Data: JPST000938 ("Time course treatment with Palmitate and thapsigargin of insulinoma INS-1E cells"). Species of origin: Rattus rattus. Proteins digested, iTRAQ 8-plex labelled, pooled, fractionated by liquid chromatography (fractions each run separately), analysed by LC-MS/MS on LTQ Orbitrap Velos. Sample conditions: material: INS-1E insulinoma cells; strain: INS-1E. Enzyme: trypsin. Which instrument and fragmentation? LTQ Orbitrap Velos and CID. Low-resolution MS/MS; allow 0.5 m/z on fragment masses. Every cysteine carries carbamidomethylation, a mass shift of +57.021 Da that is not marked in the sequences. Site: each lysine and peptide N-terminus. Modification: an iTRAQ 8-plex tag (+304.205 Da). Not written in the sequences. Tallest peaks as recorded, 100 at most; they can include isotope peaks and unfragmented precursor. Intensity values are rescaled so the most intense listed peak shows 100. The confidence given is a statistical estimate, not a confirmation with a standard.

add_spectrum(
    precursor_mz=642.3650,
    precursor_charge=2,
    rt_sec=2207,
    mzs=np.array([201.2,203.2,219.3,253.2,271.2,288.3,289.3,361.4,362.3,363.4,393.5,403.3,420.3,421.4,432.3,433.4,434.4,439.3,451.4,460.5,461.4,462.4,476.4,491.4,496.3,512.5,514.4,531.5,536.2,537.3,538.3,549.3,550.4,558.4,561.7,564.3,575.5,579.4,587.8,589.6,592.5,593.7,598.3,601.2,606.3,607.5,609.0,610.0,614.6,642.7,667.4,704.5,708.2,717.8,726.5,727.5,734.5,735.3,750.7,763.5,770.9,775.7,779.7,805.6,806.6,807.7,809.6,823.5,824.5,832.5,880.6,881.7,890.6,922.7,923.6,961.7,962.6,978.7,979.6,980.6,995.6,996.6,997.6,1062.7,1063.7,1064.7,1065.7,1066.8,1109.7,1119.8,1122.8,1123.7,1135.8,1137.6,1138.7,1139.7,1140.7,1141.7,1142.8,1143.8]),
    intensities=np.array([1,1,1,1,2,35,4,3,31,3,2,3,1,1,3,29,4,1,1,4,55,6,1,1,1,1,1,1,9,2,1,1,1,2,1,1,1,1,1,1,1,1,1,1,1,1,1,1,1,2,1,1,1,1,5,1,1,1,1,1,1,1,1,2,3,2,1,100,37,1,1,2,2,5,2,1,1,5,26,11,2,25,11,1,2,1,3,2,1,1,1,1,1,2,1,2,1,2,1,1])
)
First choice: GVPPPEDLR
Estimated confidence: very strong, 99%
PTMs: only the fixed ones | Elemental formula: C50[13C]7H94N15[15N]O17 | Monoisotopic mass: 1282.7188 Da | Matched intensity: 78% | Cleavages seen: 5 of 8 | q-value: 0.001 | Observed mass: 1282.715 Da | Stretches of unproven order: P4-E6, L8-R9
Matched peaks:
ion	m/z
y2-NH3	271.2
y2	288.3
b1	362.3
b1 isotope	363.4
y3	403.3
a2	433.4
b2	461.4
b2 isotope	462.4
y6	726.5
y6 isotope	727.5
y7-H2O	805.6
y7-NH3	806.6
y7-NH3 isotope	807.7
y7	823.5
y7 isotope	824.5
y8	922.7
y8 isotope	923.6
b7-H2O	978.7
b7-NH3	979.6
b7-NH3 isotope	980.6
b7	996.6
b7 isotope	997.6